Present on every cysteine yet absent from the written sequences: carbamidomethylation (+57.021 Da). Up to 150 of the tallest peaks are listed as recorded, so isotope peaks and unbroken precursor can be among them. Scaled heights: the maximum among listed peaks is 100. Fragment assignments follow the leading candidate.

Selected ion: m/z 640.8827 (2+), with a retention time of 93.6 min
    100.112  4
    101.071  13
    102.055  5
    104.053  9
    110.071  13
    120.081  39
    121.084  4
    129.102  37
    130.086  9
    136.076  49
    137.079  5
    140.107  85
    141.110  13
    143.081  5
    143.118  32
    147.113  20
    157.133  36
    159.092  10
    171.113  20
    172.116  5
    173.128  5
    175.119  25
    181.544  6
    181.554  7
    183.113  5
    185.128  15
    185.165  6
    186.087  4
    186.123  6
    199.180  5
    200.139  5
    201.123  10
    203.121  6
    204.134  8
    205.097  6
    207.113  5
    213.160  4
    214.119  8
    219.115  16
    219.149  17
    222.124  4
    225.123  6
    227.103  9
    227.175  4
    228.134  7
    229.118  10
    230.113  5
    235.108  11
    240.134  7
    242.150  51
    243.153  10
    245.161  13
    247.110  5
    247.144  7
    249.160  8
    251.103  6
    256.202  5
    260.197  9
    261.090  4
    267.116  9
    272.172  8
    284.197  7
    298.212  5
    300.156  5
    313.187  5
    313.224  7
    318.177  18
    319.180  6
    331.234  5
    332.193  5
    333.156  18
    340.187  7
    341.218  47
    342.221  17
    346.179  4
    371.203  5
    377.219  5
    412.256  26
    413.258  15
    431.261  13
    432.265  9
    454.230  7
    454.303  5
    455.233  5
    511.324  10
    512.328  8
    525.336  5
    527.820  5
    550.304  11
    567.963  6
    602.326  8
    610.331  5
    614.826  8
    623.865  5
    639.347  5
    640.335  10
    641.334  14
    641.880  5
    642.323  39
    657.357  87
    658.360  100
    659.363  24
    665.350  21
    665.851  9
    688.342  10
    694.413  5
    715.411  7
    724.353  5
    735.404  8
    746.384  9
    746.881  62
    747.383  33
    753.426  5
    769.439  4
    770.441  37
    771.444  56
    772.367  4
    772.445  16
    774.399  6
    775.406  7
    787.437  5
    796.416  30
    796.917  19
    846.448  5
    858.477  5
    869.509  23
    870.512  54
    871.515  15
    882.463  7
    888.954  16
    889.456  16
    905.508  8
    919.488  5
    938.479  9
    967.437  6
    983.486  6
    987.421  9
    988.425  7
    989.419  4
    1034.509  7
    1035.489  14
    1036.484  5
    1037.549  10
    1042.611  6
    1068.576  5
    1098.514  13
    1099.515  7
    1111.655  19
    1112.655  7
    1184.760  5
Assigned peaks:
mz,ion
657.357,y6
770.441,y7
129.102,y1-H2O
143.118,a2
412.256,b4
869.509,y8
147.113,y1
171.113,b2
318.177,y3
413.258,b4 isotope
431.261,y4
511.324,b5
130.086,y1-NH3
204.134,y2
228.134,b3
186.123,y2-H2O
319.180,y3 isotope
102.055,E immonium
172.116,b2 isotope
200.139,a3
Call: AVGK(+56.03)VIPELNGK
Confidence: 0.80
Close rivals: AVGK(+56.03)VLPELNGK (confidence 0.10)

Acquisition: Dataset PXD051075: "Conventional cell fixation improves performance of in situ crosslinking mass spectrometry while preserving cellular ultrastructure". The study covers Escherichia coli and Homo sapiens. Experimental condition: strain: A549; material: cells; treatment: no fixation; dose: 1 mM labeling reagent; time: 30 min labeling; medium: Ham's F-12K with 10% FBS. Digestion protease: trypsin. Tandem mass spectra were obtained on Orbitrap Eclipse by means of HCD fragmentation.